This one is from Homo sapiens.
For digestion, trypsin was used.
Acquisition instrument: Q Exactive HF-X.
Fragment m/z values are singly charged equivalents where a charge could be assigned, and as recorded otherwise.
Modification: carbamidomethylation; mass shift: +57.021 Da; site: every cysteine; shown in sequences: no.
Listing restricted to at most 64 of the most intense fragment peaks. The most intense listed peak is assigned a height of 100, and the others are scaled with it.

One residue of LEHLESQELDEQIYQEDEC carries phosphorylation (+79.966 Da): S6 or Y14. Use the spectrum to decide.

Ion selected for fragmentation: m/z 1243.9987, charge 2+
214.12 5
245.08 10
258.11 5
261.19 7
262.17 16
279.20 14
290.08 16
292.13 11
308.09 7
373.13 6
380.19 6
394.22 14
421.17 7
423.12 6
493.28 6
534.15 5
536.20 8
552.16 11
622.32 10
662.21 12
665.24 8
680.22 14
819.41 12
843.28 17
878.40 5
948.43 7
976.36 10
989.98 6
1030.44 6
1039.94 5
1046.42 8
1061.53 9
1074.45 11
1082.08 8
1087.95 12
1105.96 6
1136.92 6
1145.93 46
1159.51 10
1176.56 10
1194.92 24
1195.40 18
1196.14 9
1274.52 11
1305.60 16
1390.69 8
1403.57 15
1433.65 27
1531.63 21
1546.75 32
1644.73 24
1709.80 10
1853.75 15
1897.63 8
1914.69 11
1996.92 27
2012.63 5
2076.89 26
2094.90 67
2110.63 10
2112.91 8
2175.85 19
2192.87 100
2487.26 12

The site turns out to be S6: LEHLES[Phospho]QELDEQIYQEDEC. Localization to S6 is in line with y6 at 843.28, b12 at 1531.63 and b13 at 1644.73; localization to Y14 is not.

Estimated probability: 99%
Fragment annotation: 290.08 (y2-H2O) | 308.09 (y2) | 373.13 (int DEQ) | 380.19 (b3) | 421.17 (int YQE) | 423.12 (y3) | 493.28 (b4) | 534.15 (y4-H2O) | 536.20 (int YQED) | 552.16 (y4) | 622.32 (b5) | 662.21 (y5-H2O) | 680.22 (y5) | 819.41 (b7-H3PO4) | 843.28 (y6) | 948.43 (b8-H3PO4) | 1046.42 (b8) | 1061.53 (b9-H3PO4) | 1159.51 (b9) | 1176.56 (b10-H3PO4) | 1274.52 (b10) | 1305.60 (b11-H3PO4) | 1403.57 (b11) | 1433.65 (b12-H3PO4) | 1531.63 (b12) | 1546.75 (b13-H3PO4) | 1644.73 (b13) | 1709.80 (b14-H3PO4)